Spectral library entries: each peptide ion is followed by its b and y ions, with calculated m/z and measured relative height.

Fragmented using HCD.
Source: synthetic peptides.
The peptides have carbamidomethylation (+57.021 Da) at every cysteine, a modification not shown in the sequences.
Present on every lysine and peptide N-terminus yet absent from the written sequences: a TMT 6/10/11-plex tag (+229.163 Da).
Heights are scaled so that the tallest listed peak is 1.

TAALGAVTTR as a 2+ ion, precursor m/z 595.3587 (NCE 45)
175.119  1.00 y1+ | 643.398  0.74 b5+ | 714.435  0.56 b6+ | 473.292  0.52 b3+ | 331.218  0.34 b1+ |
402.255  0.32 b2+ | 586.376  0.23 b4+ | 604.341  0.15 y6+ | 859.500  0.14 y9+ | 276.167  0.10 y2+ |
717.425  0.10 y7+ | 813.503  0.09 b7+ | 377.214  0.08 y3+ | 788.462  0.08 y8+ | 476.283  0.06 y4+ |
547.320  0.05 y5+ | 359.216  0.04 y7++

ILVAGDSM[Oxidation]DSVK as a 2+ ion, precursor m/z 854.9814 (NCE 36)
456.338  1.00 b2+ | 343.254  0.94 b1+ | 562.376  0.87 y3+ | 555.407  0.82 b3+ | 376.276  0.67 y1+ |
798.492  0.48 b6+ | 626.444  0.41 b4+ | 475.344  0.18 y2+ | 677.403  0.13 y4+ | 683.465  0.13 b5+ |
1154.556  0.11 y9+ | 911.471  0.10 y6+ | 885.524  0.09 b7+ | 1147.587  0.07 b9+ | 1253.625  0.07 y10+ |
1366.708  0.06 y11+ | 824.439  0.03 y5+ | 1234.619  0.03 b10+ | 1333.687  0.03 b11+ | 1026.497  0.01 y7+

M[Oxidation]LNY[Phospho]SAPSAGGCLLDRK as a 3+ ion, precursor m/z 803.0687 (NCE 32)
266.692  1.00 y2++ | 701.887  0.40 y11++ | 377.206  0.16 b1+ | 376.276  0.15 y1+ | 574.326  0.13 y8++ |
1005.431  0.13 b6+ | 1016.000  0.11 y16++ | 609.845  0.10 y9++ | 737.406  0.09 y12++ | 959.458  0.09 y15++ |
780.922  0.08 y13++ | 490.290  0.06 b2+ | 532.377  0.06 y2+ | 545.816  0.05 y7++ | 324.206  0.04 y3++ |
437.290  0.04 y5++ | 1402.767  0.04 y11+ | 380.748  0.03 y4++ | 604.333  0.03 b3+ | 653.361  0.03 y10++ |
847.362  0.03 b4+ | 902.437  0.03 y14++ | 934.394  0.03 b5+ | 647.404  0.02 y3+

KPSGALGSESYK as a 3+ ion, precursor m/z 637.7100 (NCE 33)
626.371  1.00 y3+ | 506.831  0.89 b6++ | 450.289  0.84 b5++ | 643.379  0.76 b9++ | 376.276  0.69 y1+ |
899.467  0.69 y6+ | 578.858  0.58 b8++ | 535.342  0.56 b7++ | 294.218  0.53 b1++ | 1324.695  0.53 y11+ |
539.339  0.42 y2+ | 587.428  0.42 b1+ | 686.895  0.40 b10++ | 755.414  0.27 y4+ | 842.446  0.16 y5+ |
414.771  0.13 b4++ | 768.427  0.13 b11++ | 1012.551  0.11 y7+ | 1069.677  0.09 b7+